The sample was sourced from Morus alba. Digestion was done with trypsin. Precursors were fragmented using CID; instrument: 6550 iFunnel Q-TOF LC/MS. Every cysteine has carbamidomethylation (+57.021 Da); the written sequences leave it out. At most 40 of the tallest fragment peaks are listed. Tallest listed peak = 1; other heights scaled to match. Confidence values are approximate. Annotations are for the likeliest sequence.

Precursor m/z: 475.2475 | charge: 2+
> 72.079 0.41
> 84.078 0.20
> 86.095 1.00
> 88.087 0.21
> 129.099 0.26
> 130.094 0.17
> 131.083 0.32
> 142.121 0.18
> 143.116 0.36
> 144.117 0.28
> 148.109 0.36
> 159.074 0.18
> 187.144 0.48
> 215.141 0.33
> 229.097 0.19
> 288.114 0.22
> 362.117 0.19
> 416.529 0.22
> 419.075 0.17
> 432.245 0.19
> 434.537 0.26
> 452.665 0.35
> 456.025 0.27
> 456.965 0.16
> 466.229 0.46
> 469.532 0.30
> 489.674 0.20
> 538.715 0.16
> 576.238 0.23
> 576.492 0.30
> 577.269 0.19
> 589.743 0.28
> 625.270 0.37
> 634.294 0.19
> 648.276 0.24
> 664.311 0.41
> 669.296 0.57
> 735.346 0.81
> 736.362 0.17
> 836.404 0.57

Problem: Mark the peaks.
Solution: 577.269 = y4, 664.311 = y5, 735.346 = y6, 836.404 = y7, 215.141 = b2, 187.144 = a2, 466.229 = parent-18(2+), 86.095 = imm L/I

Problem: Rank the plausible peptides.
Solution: ITASELCR, probability 90%

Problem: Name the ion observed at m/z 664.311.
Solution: The ion observed at m/z 664.311 is y5. It represents the last 5 residues (SELCR), charge 1+.

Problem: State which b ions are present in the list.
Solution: b2.

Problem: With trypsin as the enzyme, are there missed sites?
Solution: No site was missed.